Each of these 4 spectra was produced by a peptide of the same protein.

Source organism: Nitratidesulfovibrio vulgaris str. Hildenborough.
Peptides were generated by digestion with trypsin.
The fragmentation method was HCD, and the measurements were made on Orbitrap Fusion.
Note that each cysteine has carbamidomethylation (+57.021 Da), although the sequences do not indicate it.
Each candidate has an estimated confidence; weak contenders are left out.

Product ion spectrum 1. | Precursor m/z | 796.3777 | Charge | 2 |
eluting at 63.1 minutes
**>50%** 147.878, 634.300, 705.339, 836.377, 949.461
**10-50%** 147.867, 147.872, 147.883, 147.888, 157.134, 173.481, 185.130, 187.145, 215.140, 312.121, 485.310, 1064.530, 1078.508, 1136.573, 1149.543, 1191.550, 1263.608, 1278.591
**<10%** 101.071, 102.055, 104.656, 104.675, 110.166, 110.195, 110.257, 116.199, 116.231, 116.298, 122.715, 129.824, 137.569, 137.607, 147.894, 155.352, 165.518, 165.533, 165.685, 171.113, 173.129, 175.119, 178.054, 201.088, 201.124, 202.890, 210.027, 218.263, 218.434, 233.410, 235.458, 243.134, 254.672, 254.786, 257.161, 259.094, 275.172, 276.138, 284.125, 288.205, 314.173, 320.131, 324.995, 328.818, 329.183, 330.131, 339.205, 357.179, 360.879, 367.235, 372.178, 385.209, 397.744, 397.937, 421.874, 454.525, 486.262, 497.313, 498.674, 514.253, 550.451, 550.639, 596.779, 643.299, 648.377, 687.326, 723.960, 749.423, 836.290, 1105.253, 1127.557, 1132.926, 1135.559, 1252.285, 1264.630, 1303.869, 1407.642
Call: ALEEAELMAGCEIR
Confidence: 99%
Not ruled out: none found
Assignments: 836.38 y7, 705.34 y6, 949.46 y8, 634.30 y5, 1078.51 y9, 1149.54 y10, 185.13 b2, 157.13 a2, 1278.59 y11, 312.12 internal EEA-H2O, 330.13 internal EEA, 514.25 b5, 314.17 b3, 175.12 y1, 1407.64 y12, 288.21 y2, 643.30 b6, 372.18 internal LEE, 687.33 y6-H2O, 486.26 a5, 102.06 imm E

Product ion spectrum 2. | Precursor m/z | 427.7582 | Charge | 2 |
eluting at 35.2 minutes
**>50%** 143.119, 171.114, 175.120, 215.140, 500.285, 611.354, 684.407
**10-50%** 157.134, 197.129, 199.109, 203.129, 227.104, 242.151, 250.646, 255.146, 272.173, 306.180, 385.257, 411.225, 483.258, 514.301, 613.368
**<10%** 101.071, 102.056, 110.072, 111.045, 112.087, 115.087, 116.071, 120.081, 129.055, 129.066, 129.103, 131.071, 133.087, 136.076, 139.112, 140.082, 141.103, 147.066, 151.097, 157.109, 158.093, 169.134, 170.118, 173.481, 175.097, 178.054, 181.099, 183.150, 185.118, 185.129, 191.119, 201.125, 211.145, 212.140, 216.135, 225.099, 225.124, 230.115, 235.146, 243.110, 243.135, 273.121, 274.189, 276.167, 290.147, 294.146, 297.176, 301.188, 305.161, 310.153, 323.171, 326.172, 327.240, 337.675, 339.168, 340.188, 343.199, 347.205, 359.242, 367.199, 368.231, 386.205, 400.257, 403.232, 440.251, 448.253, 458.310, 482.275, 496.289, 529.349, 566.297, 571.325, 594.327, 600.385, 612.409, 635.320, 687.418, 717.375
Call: AVAIPLDR
Confidence: 99%
Not ruled out: none found
Assignments: 500.29 y4, 684.41 y6, 143.12 a2, 171.11 b2, 175.12 y1, 242.15 b3, 483.26 y4-NH3, 613.37 y5, 250.65 y4++, 157.13 internal AI-CO, 183.15 internal IP-CO, 158.09 y1-NH3, 211.15 internal IP, 326.17 internal PLD, 403.23 y3, 273.12 y2-NH3, 290.15 y2, 112.09 imm R-NH3, 386.21 y3-NH3, 482.28 y4-H2O, 185.13 internal AI, 157.11 y1-H2O
Probable co-eluting peptide: EIPELPR, 2+, precursor 427.24. Ions: 243.14 b2, 272.17 y2, 340.19 b3, 385.26 y3, 514.30 y4, 611.35 y5

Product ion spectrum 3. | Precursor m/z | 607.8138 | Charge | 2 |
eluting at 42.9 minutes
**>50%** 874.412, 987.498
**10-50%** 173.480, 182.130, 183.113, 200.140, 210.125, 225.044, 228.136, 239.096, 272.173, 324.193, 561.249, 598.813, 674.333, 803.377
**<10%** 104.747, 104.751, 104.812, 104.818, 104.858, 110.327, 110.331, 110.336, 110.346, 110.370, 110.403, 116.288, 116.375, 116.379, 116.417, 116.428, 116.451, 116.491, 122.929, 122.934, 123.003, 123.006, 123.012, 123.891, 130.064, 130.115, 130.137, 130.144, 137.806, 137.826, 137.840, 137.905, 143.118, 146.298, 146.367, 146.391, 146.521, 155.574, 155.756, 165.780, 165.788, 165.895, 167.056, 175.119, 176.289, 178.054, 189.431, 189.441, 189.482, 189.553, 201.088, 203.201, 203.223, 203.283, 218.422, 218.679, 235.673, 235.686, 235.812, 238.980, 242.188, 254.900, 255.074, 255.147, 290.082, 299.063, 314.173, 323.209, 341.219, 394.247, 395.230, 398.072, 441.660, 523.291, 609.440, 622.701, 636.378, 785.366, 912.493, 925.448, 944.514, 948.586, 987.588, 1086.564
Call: QVLAEICEPR
Confidence: 99%
Not ruled out: none found
Assignments: 987.50 y8, 874.41 y7, 200.14 a2, 272.17 y2, 674.33 y5, 803.38 y6, 598.81 precursor-H2O++, 324.19 b3-NH3, 561.25 y4, 210.13 b2-H2O, 228.14 b2, 323.21 b3-H2O, 395.23 b4-NH3, 255.15 y2-NH3, 201.09 internal AE, 1086.56 y9, 175.12 y1, 523.29 b5-H2O, 341.22 b3, 785.37 y6-H2O, 636.38 b6-H2O, 925.45 b8-H2O, 394.25 b4-H2O, 314.17 internal LAE, 290.08 internal CE

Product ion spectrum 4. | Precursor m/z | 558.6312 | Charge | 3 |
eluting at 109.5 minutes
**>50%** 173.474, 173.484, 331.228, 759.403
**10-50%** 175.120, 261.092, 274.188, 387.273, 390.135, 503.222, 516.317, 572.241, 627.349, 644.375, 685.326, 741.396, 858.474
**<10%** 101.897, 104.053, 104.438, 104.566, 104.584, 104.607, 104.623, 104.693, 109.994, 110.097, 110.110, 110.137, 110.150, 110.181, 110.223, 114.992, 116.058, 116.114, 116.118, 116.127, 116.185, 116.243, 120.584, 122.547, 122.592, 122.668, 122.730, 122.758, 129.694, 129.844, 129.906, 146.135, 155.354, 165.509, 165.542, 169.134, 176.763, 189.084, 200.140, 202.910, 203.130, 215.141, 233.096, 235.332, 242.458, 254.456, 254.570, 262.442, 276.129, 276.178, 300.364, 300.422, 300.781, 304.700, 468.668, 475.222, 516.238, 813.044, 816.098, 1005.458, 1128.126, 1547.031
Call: MEEILSLVDQELVR
Confidence: 99%
Not ruled out: none found
Assignments: 759.40 y6, 858.47 y7, 644.38 y5, 175.12 y1, 516.32 y4, 390.14 b3, 627.35 y5-NH3, 685.33 b6-H2O, 274.19 y2, 387.27 y3, 261.09 b2, 503.22 b4, 741.40 y6-H2O, 233.10 a2, 475.22 a4, 104.05 imm M

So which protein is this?
Cell division protein FtsA (ftsA, Q728V2).

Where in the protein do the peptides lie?
ALEEAELMAGCEIR (60-73), AVAIPLDR (114-121), QVLAEICEPR (287-296), MEEILSLVDQELVR (297-310).

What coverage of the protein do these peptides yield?
That is 46 of 408 residues, so 11%.